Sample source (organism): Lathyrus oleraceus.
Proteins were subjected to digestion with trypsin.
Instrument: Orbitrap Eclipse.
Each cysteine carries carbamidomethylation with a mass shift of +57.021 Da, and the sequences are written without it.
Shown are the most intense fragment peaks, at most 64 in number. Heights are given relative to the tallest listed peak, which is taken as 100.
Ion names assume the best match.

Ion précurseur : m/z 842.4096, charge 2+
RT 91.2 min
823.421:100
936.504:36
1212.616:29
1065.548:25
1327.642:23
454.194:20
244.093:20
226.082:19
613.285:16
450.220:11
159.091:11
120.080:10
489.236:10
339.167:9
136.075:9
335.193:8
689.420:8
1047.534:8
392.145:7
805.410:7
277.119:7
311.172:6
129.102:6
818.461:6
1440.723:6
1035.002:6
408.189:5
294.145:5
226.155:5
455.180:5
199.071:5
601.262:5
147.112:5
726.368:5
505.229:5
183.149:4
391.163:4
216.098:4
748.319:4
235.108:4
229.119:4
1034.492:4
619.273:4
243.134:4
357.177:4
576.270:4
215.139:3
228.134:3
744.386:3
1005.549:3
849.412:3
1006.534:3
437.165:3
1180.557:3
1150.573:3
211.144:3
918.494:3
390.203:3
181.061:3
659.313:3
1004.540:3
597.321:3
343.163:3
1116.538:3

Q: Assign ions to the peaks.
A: y1 147.112, y3 335.193, y4 450.220, y5 613.285, y6 726.368, y7 823.421, y8 936.504, y9 1065.548, y10 1212.616, y11 1327.642, y12 1440.723, b2 244.093, b3 357.177, b5 619.273, b6 748.319, y1-18 129.102, y7-18 805.410, y8-18 918.494, y9-18 1047.534, b2-18 226.082, b3-18 339.167, b4-18 454.194, b4-17 455.180, b5-18 601.262, a2 216.098, LP-28 internal 183.149, LP internal 211.144, EL-28 internal 215.139, NL internal 228.134, LD internal 229.119, EL internal 243.134, FE internal 277.119, NLD internal 343.163, FEL internal 390.203, DFE internal 392.145, PLYD internal 489.236, LDFE internal 505.229, PLYDS internal 576.270, F immonium 120.080, Y immonium 136.075

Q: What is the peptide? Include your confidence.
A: ENLDFELPLYDSTK
Confidence: 99%